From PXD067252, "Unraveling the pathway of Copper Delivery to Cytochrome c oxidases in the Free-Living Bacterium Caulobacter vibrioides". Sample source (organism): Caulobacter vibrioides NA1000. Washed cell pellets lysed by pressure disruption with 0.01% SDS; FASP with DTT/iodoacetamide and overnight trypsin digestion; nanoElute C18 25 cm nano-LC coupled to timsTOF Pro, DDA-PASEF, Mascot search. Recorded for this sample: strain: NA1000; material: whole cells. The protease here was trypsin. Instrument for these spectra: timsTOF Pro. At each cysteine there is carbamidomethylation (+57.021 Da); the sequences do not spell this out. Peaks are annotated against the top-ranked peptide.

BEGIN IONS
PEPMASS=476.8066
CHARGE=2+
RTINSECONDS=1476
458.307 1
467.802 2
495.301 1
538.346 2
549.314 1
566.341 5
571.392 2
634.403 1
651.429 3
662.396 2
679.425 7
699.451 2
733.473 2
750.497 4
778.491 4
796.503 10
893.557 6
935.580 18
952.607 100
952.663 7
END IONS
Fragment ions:
ion	m/z
y_4	458.307
precursor-H2O++	467.802
b_4	495.301
a_5	538.346
b_5-NH3	549.314
b_5	566.341
y_5	571.392
a_6	651.429
b_6-NH3	662.396
b_6	679.425
y_6	699.451
a_7	750.497
b_7	778.491
y_7	796.503
precursor	952.607
Peptide candidates:
- RPQLALVR (confidence 99%)
PTMs: none | Precursor error: +0.9 ppm | Bonds covered: 7 of 7 | Source protein: Ribonucleoside-diphosphate reductase (CCNA_03607, A0A0H3CC10) | Residues: 27-34 | Taxon: Caulobacter vibrioides | Measured neutral mass: 951.599 Da | Stretches of unproven order: none